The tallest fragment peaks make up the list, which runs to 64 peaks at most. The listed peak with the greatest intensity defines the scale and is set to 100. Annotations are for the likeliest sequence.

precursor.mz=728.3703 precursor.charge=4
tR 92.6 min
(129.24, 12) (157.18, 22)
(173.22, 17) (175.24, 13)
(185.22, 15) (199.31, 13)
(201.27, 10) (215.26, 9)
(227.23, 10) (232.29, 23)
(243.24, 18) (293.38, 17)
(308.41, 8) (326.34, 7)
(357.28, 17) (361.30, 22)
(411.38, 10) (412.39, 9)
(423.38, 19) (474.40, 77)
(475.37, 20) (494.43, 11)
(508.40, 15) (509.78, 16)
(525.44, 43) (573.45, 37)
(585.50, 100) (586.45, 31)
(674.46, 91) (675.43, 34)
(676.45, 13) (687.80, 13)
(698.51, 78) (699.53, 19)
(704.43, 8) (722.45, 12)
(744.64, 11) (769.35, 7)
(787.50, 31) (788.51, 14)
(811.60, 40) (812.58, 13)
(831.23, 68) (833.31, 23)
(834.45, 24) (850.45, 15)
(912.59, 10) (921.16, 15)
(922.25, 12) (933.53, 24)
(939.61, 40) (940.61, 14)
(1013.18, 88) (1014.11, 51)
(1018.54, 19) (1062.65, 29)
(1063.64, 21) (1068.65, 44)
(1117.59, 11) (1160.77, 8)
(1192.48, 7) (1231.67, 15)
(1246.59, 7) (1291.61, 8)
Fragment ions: 175.24 y1 | 185.22 b2 | 215.26 y2-17 | 232.29 y2 | 361.30 y3 | 411.38 b4-17 | 474.40 y4 | 475.37 y4 M+1 | 573.45 y5 | 674.46 y6 | 675.43 y6 M+1 | 704.43 b6 | 744.64 y13(2+) | 769.35 b13(2+) | 787.50 y7 | 788.51 y7 M+1 | 833.31 b14(2+) | 912.59 b8-18 | 933.53 y16(2+) | 1013.18 b17(2+) | 1062.65 b18(2+) | 1160.77 b20-18(2+) | 1246.59 y11
ID: ALQDFEEPDKLHIQMNDVITVIEGR, high, 99%
Mods: none
Chemical formula: C127H204N34O42S
Error: -2.5 ppm
Explained intensity: 39%
Backbone bonds with an ion: 14 of 24
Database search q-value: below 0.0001
Source protein: Activated CDC42 kinase 1 (TNK2, Q07912)
Measured neutral mass: 2909.452 Da
Order not fixed by the main ion series: A1-L2, Q3-E6, E7-D9, K10-H12, M15-D17

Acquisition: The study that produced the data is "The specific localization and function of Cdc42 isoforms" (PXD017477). Organism of origin: Homo sapiens. GFP-Trap pull-down from transfected HEK cell lysates, on-bead trypsin/LysC digestion, C18 StageTip desalting; nanoLC C18 50 cm, 100 min gradient, Orbitrap Fusion with HCD and ion-trap MS/MS; Sequest HT/Proteome Discoverer search results (.msf). The sample: strain: HEK; material: cell lysate; extract: GFP-Trap immunoprecipitation, on-bead trypsin/LysC digest; time: 2 days after transfection. The proteins underwent trypsin digestion. Instrument: Orbitrap Fusion (fragmentation by HCD). Low-resolution MS/MS; allow 0.5 m/z on fragment masses.